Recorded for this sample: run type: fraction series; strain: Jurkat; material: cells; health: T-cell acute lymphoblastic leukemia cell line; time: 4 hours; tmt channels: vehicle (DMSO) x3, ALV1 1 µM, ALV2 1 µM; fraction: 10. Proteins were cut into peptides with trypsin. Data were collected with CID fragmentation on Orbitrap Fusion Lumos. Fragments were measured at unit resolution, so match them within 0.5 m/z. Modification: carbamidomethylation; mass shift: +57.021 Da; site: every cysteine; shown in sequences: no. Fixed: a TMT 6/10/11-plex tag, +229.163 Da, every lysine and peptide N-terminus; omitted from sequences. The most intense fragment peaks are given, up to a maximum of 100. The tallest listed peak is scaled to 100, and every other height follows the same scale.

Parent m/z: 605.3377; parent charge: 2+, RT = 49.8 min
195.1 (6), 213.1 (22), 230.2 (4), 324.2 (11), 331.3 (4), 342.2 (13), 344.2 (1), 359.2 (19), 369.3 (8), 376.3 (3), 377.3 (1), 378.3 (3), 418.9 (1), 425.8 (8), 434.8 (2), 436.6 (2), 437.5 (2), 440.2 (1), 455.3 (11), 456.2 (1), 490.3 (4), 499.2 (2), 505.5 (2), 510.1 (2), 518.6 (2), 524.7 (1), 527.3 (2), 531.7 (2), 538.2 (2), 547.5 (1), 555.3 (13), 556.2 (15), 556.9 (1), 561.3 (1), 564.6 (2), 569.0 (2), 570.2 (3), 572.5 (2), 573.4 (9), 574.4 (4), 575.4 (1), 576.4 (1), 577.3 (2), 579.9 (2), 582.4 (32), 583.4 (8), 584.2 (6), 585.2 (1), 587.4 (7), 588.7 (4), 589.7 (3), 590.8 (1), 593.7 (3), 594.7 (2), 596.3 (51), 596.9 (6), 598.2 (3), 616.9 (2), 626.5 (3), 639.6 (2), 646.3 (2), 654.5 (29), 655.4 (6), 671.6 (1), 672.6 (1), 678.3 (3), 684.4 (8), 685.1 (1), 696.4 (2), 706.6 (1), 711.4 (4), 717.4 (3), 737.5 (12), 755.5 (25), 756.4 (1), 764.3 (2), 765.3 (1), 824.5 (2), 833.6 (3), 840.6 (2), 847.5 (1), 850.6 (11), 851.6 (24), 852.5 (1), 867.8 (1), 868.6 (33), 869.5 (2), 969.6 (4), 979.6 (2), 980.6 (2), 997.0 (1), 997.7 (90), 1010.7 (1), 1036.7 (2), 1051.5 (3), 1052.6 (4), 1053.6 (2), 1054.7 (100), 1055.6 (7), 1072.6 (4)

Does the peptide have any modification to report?
No, there is none to report.

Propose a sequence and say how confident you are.
#1 EPVVTLEGH (99%)

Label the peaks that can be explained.
mz,ion
195.1,y2-H2O
213.1,y2
324.2,y3-H2O
331.3,a1
342.2,y3
359.2,b1
455.3,y4
456.2,y4 isotope
538.2,y5-H2O
555.3,b3
556.2,y5
596.3,parent-H2O^2+
626.5,a4
654.5,b4
737.5,b5-H2O
755.5,b5
756.4,b5 isotope
833.6,y8-H2O
840.6,a6
850.6,b6-H2O
851.6,y8
852.5,y8 isotope
868.6,b6
869.5,b6 isotope
969.6,a7
997.7,b7
1054.7,b8
1055.6,b8 isotope

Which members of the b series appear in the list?
b1, b3, b4, b5, b6, b7 and b8.

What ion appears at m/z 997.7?
It is b7 at m/z 997.7: the first 7 residues (EPVVTLE), charge 1+.

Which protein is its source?
Coronin-1A (CORO1A, P31146), residues 122 to 130.